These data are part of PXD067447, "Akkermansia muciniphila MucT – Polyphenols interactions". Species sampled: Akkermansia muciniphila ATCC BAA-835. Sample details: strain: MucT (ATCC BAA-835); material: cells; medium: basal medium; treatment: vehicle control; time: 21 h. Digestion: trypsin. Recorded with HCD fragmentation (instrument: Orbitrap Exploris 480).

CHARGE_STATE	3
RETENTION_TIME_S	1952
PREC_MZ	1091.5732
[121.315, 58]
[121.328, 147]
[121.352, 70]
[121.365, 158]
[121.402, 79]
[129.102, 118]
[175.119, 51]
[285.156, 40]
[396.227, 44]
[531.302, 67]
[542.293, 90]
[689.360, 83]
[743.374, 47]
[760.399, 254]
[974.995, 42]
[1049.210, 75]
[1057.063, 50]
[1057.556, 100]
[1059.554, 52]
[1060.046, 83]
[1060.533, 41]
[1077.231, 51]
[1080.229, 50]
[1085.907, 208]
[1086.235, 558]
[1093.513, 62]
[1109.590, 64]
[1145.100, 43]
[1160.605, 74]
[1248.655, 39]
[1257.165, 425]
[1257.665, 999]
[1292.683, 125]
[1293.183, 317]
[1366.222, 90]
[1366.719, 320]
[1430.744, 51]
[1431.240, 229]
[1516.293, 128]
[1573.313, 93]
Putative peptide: KNGLEFAPQAVAVTGTGSRLDKTAEAEGWLR (prob. 0.90)
Error: +0.9 ppm | Share of listed intensity explained: 66% | Backbone bonds with an ion: 8 of 30 | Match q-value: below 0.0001 | Precursor neutral mass: 3271.698 Da | Residues whose order the peaks leave open: K1-L4, P8-V11, A12-D21, K22-E27, G28-L30
Annotation: 175.119 is y1+, 285.156 is internal-NGL, 396.227 is b4-NH3+, 531.302 is y4+, 542.293 is b5+, 689.360 is b6+, 743.374 is b7-NH3+, 760.399 is b7+, 1057.063 is b21++, 1057.556 is b21++ isotope, 1059.554 is y20++, 1085.907 is prec-NH3+++, 1086.235 is prec-NH3+++ isotope, 1160.605 is y10+, 1248.655 is y24-NH3++, 1257.165 is y24++, 1257.665 is y24++ isotope, 1292.683 is y25++, 1293.183 is y25++ isotope, 1366.222 is y26++, 1430.744 is y27++